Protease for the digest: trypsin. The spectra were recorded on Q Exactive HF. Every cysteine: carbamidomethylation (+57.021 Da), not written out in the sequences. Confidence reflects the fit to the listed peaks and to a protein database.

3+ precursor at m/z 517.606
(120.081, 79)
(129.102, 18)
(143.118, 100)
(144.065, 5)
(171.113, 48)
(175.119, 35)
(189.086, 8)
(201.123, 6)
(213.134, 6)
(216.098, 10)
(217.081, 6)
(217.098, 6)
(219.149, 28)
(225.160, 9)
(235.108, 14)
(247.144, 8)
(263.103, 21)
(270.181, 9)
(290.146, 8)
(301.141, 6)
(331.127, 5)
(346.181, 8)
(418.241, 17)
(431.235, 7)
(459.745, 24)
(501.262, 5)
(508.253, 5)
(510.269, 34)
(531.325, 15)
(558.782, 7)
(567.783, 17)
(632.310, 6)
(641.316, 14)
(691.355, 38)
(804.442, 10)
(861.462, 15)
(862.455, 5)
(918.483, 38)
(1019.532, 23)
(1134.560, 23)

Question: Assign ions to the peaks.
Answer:
y1+	175.119
y2+	290.146
y3+	418.241
y4+	531.325
y5+	691.355
y5++	346.181
y6+	804.442
y7+	861.462
y7++	431.235
y8+	918.483
y8++	459.745
y9+	1019.532
y9++	510.269
y10+	1134.560
y10++	567.783
y11++	641.316
b2+	171.113
b3+	270.181
y9-H2O++	501.262
y10-H2O++	558.782
y11-H2O++	632.310
a2+	143.118
internal DT-CO	189.086
internal TGG	216.098
internal DT	217.081
internal VF-CO	219.149
internal FD-CO	235.108
internal VF	247.144
internal FD	263.103
internal DTGG	331.127
Imm-F	120.081

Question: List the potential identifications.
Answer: GIVFDTGGLCIKDR
P(correct): 99%

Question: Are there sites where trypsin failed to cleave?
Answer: 1 (after K12).

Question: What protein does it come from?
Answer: Cytosol aminopeptidase domain-containing protein (DPMN_170265, A0A9D4DXI0), residues 257 to 270.

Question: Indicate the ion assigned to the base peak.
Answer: Ion a2+ is the peak at m/z 143.118: the first 2 residues (GI), charge 1+, minus CO.